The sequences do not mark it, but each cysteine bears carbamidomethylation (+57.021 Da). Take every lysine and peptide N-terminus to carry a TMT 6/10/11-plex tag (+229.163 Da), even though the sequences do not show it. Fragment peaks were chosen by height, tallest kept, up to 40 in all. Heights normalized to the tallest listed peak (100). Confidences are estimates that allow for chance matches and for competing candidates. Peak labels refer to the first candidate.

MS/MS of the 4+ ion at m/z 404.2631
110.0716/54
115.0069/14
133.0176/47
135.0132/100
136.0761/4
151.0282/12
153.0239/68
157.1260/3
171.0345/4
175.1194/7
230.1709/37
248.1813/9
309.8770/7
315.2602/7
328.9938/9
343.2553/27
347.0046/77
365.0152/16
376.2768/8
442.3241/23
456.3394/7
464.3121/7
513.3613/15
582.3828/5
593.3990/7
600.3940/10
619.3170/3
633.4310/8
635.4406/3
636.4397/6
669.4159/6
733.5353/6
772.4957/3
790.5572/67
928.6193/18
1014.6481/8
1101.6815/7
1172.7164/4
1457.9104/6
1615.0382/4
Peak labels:
m/z 376.28: y1
m/z 733.54: y2
m/z 790.56: y3
m/z 464.31: y4(2+)
m/z 309.88: y4(3+)
m/z 1014.65: y5
m/z 1101.68: y6
m/z 1172.72: y7
m/z 343.26: b1
m/z 442.32: b2
m/z 513.36: b3
m/z 600.39: b4
m/z 582.38: b4-18
m/z 669.42: b5-18
m/z 315.26: a1
m/z 110.07: H immonium
m/z 230.17: intact tag
Potential peptides:
#1 IVASSHGKK	confident
PTMs: only the fixed ones
Precursor error: -0.0 ppm
Share of listed intensity explained: 41%
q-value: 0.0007
Organism: Homo sapiens
Observed mass: 1613.023 Da

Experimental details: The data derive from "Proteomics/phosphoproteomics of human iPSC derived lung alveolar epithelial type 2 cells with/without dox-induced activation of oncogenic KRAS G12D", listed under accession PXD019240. The sample material stems from Homo sapiens. Cleavage enzyme: trypsin. Spectrometer: Q Exactive HF-X. Multiply charged fragments may be listed at their singly charged m/z, since the data were charge-deconvoluted.